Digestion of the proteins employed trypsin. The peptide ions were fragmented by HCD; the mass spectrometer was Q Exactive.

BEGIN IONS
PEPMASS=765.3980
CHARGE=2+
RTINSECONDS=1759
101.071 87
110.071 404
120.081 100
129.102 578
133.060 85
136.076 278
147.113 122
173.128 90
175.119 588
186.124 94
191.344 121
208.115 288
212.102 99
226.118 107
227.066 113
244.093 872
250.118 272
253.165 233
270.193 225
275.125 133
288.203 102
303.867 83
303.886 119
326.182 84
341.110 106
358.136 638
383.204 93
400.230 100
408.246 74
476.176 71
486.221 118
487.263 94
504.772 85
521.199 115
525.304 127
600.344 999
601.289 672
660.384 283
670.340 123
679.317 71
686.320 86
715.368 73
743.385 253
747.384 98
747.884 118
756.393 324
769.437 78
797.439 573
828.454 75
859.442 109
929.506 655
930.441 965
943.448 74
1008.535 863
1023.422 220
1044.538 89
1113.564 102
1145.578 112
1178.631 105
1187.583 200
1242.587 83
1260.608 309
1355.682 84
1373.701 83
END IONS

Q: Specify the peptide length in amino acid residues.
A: Its length is 14 residues.

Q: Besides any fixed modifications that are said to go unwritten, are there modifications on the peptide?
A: No reportable modification.

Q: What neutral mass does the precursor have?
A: 1528.781 Da [(m/z − 1.00728) × 2].

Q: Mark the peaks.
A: y(1) = 175.119; int. GPA = 226.118; b(2)-NH3 = 253.165; b(2) = 270.193; y(3)-NH3 = 326.182; y(4)-NH3 = 383.204; y(4) = 400.230; y(5) = 487.263; y(6) = 600.344; b(5) = 601.289; y(7) = 715.368; p-H2O++ = 756.393; y(8) = 828.454; y(9) = 929.506; b(8) = 930.441; y(10) = 1044.538; y(11) = 1145.578; b(11) = 1187.583; y(12)-H2O = 1242.587; y(12) = 1260.608; b(13) = 1355.682

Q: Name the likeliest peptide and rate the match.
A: LRDTDTLDLSGPAR
Probability correct: 0.99

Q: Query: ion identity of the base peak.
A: m/z 600.344 = y(6); the last 6 residues (LSGPAR), charge 1+.

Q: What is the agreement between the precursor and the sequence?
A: The m/z calculates to 765.3995, so the error is -2.0 ppm.

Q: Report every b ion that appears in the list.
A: b2, b5, b8, b11 and b13.

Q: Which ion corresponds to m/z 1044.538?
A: At m/z 1044.538 the ion is y(10), which denotes the last 10 residues (DTLDLSGPAR), charge 1+.